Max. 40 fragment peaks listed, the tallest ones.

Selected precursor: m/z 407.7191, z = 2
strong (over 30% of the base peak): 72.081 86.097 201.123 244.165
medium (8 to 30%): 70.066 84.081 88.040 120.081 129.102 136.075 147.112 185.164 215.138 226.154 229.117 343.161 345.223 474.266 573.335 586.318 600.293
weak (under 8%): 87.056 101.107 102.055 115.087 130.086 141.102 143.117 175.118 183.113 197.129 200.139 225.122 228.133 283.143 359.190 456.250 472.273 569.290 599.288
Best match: DLNLDPK [very strong]
Mods: none; Theoretical neutral mass: 813.4232 Da; Mass error: +0.5 ppm; Matched intensity: 65%; Source protein: Enterochelin esterase (SAMN05444388_11735, A0A1M5VFJ6); Protein positions: 198-204; Organism: Flavobacterium johnsoniae; Observed mass: 813.424 Da
Fragment assignments: 70.07: Imm-P, 84.08: Imm-K-NH3, 86.10: Imm-L/I, 87.06: Imm-N, 88.04: a1, 101.11: Imm-K, 129.10: y1-H2O, 130.09: y1-NH3, 147.11: y1, 200.14: int. LN-CO, 201.12: a2, 226.15: y2-H2O, 228.13: int. LN, 229.12: b2, 244.17: y2, 343.16: b3, 359.19: y3, 472.27: y4, 569.29: y5-NH3, 586.32: y5

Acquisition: The specimen is from Flavobacterium johnsoniae. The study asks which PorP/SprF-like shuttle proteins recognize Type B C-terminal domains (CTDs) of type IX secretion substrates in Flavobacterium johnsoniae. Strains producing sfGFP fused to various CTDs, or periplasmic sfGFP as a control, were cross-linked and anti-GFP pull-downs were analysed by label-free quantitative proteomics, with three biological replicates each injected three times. Experimental condition: strain: CJ1827 (streptomycin-resistant derivative of ATCC 17061); material: cell lysate; medium: Casitone Yeast Extract (CYE); extract: anti-GFP co-immunoprecipitation after DSSO cross-linking. Enzyme: trypsin. Acquired on Q Exactive Plus. Charge deconvolution was applied to those fragments whose charge was readable.